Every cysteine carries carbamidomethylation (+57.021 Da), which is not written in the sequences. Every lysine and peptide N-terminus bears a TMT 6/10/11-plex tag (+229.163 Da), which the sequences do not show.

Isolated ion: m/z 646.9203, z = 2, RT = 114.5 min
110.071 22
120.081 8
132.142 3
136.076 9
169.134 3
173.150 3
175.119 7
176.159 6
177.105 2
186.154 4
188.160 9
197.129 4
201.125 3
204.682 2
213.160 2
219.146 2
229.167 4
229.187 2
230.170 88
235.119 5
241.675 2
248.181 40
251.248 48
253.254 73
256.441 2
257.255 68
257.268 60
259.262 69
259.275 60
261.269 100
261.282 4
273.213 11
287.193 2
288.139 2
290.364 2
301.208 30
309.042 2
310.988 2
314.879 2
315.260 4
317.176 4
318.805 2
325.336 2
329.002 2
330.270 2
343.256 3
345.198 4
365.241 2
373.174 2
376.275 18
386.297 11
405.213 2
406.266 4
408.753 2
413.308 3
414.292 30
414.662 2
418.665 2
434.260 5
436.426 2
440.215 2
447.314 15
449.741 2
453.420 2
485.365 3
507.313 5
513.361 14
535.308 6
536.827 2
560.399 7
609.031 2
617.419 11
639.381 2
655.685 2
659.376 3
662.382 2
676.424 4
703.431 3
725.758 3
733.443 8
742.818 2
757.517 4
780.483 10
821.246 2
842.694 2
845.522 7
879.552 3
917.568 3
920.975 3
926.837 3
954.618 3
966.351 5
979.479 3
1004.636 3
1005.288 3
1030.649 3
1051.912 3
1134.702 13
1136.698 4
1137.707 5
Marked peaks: 376.275 y1; 447.314 y2; 560.399 y3; 617.419 y4; 780.483 y5; 879.552 y6; 301.208 b1; 414.292 b2; 513.361 b3; 676.424 b4; 733.443 b5; 917.568 b7; 273.213 a1; 386.297 a2; 485.365 a3; 136.076 imm Y; 230.170 intact tag
What it could be:
1. AIVYGLAK | high, 99%
Modifications: only the fixed ones
Molecular formula: C56[13C]8H107N11[15N]2O14
Mass error: -0.7 ppm
Explained intensity: 26%
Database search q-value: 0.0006
Protein: inositol-phosphate phosphatase (MGAL_10B081357, A0A8B6HK39)
Protein positions: 96-103
Taxon: Mytilus galloprovincialis
Observed mass: 1291.826 Da
Order taken from the database: none

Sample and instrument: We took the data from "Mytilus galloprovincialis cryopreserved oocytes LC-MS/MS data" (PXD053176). Sampled organism(s): Mytilus galloprovincialis. Sample details: material: oocytes; multiplexed conditions: seawater control, DMSO 1.5 M, ethylene glycol 1.5 M, each cryoprotectant with flash freezing or monitored slow freezing; fraction: 8. Peptides were produced with trypsin as the protease. Data acquired on LTQ Orbitrap Elite.